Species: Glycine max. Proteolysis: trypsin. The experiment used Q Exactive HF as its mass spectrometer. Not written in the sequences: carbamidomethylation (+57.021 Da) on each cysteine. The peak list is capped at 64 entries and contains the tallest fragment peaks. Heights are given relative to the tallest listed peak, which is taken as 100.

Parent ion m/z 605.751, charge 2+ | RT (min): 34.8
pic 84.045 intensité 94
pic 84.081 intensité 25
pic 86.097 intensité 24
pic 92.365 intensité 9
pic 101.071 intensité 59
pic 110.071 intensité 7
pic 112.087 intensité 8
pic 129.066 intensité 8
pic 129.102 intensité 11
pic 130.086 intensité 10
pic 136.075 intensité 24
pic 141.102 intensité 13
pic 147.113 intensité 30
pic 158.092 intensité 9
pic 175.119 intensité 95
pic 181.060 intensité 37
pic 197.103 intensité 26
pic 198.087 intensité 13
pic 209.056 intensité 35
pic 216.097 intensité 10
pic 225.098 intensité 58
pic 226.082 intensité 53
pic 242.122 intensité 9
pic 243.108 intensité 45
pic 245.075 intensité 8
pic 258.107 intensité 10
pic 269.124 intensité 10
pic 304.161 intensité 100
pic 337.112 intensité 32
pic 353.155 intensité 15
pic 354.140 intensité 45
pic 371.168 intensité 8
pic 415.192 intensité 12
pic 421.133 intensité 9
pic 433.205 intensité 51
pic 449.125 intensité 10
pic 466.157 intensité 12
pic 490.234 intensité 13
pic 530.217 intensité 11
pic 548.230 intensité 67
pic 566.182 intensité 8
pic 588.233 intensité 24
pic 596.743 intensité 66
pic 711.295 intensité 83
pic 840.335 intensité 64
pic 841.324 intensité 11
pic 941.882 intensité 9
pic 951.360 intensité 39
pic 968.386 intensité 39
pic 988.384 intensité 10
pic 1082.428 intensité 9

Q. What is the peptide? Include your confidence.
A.
1. QNQEYDEER, probability 99%

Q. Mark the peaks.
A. y2 = 304.161, y1 = 175.119, imm E-H2O = 84.045, y5 = 711.295, y4 = 548.230, prec-H2O^2 = 596.743, y6 = 840.335, a1 = 101.071, b2-H2O = 225.098, b2-NH3 = 226.082, y3 = 433.205, b2 = 243.108, b3-NH3 = 354.140, y7 = 968.386, y7-NH3 = 951.360, imm Y = 136.075, b3-H2O = 353.155, y3-H2O = 415.192, y4-H2O = 530.217, int QE = 258.107, y1-NH3 = 158.092, y8 = 1082.428, imm R-NH3 = 112.087, b3 = 371.168, int DE = 245.075

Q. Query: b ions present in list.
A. b2 and b3.

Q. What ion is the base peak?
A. The signal at m/z 304.161 is annotated y2: the last 2 residues (ER), charge 1+.